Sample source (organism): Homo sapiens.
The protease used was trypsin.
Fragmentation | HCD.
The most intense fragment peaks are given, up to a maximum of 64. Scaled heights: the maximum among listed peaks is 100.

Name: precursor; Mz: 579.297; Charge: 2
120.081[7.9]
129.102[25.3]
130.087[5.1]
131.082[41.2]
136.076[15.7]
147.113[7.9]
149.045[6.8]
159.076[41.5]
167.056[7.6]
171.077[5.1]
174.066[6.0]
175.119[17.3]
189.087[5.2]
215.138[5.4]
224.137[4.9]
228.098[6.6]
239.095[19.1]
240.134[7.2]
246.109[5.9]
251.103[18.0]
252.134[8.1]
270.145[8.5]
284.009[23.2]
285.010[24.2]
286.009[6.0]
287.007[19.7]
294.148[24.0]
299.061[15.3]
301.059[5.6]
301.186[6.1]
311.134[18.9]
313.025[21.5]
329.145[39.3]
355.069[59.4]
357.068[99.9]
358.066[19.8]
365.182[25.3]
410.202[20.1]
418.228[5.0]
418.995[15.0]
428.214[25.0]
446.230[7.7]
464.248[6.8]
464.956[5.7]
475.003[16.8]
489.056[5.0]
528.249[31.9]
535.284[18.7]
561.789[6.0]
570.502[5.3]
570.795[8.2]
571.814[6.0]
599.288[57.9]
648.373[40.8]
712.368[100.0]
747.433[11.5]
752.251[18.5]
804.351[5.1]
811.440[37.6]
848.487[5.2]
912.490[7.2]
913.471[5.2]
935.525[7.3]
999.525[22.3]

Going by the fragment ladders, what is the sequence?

The precursor ion (m/z 579.297, charge 2+) has a neutral mass of 1156.579 Da.

y series from the C-terminal end, starting value H2O + H+ (19.018):
y1 147.113: +128.095 = K
y2 294.148: +147.035 = M(+15.99)
y3 365.182: +71.034 = A
y4 528.249: +163.067 = Y
y5 599.288: +71.039 = A
y6 712.368: +113.080 = L/I
y7 811.440: +99.072 = V
y8 912.490: +101.050 = T
y9 999.525: +87.035 = S
The gap from the last y ion to the whole peptide (MH+) is 158.06, which corresponds to a gap (could be A + S, or G + T, in either order)

The b series goes from the N-terminus, and its starting value is a proton (1.007):
b2 159.076: +158.069 = a gap (could be A + S, or G + T, in either order)
b3 246.109: +87.033 = S
b5 446.230: +200.121 = a gap (could be L/I + S, or T + V, in either order)

That gives <gap 158.069>STVLAYAM(ox)K; these steps do not settle the rest. L is written for L/I.

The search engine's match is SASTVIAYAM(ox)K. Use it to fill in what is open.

158.069 = SA (calculated 158.069)
Its calculated mass is 1156.580 Da, and the precursor gives 1156.579.

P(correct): 0.99
Fragment matches:
147.113	y1
294.148	y2
365.182	y3
528.249	y4
599.288	y5
712.368	y6
811.440	y7
912.490	y8
999.525	y9
159.076	b2
246.109	b3
446.230	b5
129.102	y1-H2O
130.087	y1-NH3
301.186	y3-CH4SO
464.248	y4-CH4SO
535.284	y5-CH4SO
648.373	y6-CH4SO
848.487	y8-CH4SO
935.525	y9-CH4SO
228.098	b3-H2O
329.145	b4-H2O
428.214	b5-H2O
131.082	a2
418.228	a5
171.077	internal-ST-H2O
189.087	internal-ST
136.076	immonium Y